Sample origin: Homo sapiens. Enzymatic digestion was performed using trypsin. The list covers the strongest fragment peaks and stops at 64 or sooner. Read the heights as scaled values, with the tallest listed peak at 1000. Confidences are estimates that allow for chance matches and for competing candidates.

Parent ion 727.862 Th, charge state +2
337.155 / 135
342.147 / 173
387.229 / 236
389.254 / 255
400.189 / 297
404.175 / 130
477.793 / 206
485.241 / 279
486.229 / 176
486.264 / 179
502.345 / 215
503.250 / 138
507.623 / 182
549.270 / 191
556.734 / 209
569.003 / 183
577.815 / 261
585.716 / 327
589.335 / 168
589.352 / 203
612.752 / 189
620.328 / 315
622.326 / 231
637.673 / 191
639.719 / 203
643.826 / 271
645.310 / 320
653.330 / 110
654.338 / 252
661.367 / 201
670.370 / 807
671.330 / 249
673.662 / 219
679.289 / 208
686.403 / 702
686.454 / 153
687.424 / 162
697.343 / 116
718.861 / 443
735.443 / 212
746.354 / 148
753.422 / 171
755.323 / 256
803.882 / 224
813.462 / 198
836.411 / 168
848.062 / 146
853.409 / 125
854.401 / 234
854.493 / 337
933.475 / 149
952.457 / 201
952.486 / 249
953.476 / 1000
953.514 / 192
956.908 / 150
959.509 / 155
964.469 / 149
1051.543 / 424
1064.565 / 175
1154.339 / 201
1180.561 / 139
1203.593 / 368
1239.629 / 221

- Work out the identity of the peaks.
  589.352 [y5], 686.403 [y6 +P], 853.409 [y7 +S(ph)], 952.486 [y8 +V], 1051.543 [y9 +V], 1239.629 [y11 +ST], 620.328 [y11++], 404.175 [b4], 503.250 [b5 +V], 854.493 [y8-H3PO4], 485.241 [b5-H2O], 486.229 [b5-NH3], 671.330 [b7-H3PO4], 718.861 [p-H2O++]

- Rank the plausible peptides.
  1. NTSTVVS(ph)PSLLEK | firm, 99%

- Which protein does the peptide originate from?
  Syntaxin-binding protein 4 (STXBP4, Q6ZWJ1), residues 4 to 16.

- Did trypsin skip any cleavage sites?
  No site was missed.